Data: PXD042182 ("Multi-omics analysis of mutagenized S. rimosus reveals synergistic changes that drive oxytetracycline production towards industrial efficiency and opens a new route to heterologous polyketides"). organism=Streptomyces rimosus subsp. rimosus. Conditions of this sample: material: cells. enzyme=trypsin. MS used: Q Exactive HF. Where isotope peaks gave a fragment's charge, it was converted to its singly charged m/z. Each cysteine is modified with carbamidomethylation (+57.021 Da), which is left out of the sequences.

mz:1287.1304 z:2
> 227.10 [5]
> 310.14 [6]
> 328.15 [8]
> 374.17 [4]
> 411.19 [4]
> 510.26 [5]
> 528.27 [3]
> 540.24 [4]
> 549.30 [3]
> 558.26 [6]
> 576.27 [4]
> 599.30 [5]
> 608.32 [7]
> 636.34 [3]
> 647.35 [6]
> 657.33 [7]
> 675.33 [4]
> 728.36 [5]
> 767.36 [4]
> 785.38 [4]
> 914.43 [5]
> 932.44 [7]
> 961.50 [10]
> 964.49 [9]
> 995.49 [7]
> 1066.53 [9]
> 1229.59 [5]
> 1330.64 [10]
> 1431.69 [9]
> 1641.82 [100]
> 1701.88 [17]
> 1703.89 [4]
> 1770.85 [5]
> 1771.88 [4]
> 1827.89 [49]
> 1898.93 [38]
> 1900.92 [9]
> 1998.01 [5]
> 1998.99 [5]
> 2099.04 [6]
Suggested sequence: FPETTVAGEPITTYASNSVGAAAYR (99%)
Bonds covered: 13 of 24
Protein: Sporulation initiation inhibitor protein Soj (soj2, A0ABY3ZBP3)
Measured neutral mass: 2572.246 Da
Residues the ladder does not order: F1-E3, P10-I11, S16-V19, G20-R25
Fragment matches:
* 227.10 = int PE
* 310.14 = int PET-H2O
* 328.15 = int PET
* 374.17 = b3
* 528.27 = int PETTV
* 558.26 = b5-H2O
* 576.27 = b5
* 599.30 = int PETTVA
* 608.32 = y6
* 647.35 = a6
* 657.33 = b6-H2O
* 675.33 = b6
* 728.36 = b7-H2O
* 785.38 = b8-H2O
* 914.43 = b9-H2O
* 932.44 = b9
* 995.49 = y10
* 1066.53 = y11
* 1229.59 = y12
* 1330.64 = y13
* 1431.69 = y14
* 1641.82 = y16
* 1770.85 = y17
* 1827.89 = y18
* 1898.93 = y19
* 1998.01 = y20
* 2099.04 = y21